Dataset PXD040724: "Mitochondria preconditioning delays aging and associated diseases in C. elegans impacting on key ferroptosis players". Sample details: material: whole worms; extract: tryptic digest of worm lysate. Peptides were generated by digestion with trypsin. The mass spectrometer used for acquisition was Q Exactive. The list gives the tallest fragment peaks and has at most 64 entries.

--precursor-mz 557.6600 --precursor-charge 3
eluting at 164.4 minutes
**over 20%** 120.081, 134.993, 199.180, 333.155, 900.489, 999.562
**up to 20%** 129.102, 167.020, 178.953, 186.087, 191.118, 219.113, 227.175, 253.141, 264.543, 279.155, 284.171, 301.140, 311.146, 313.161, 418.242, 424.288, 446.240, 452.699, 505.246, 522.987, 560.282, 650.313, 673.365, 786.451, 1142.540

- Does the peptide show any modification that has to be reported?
  No, nothing to report.

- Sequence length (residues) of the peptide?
  Number of residues: 14.

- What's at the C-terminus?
  The residue is lysine (K).

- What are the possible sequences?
  IIFANIVNILEFHK
Est. probability: 0.99

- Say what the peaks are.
  120.081 [imm. F] | 129.102 [y1-H2O] | 186.087 [int AN] | 191.118 [int FA-CO] | 199.180 [a2] | 219.113 [int FA] | 227.175 [b2] | 284.171 [y2] | 333.155 [int FAN] | 446.240 [int IFAN] | 560.282 [y4] | 673.365 [y5] | 786.451 [y6] | 900.489 [y7] | 999.562 [y8]

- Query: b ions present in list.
  b2.

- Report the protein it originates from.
  CRAL-TRIO domain-containing protein (unc-73, O61528), residues 1854 to 1867.

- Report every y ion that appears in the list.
  y2, y4, y5, y6, y7 and y8.

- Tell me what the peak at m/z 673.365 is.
  Ion: y5. m/z: 673.365. Corresponds to the last 5 residues (LEFHK), charge 1+.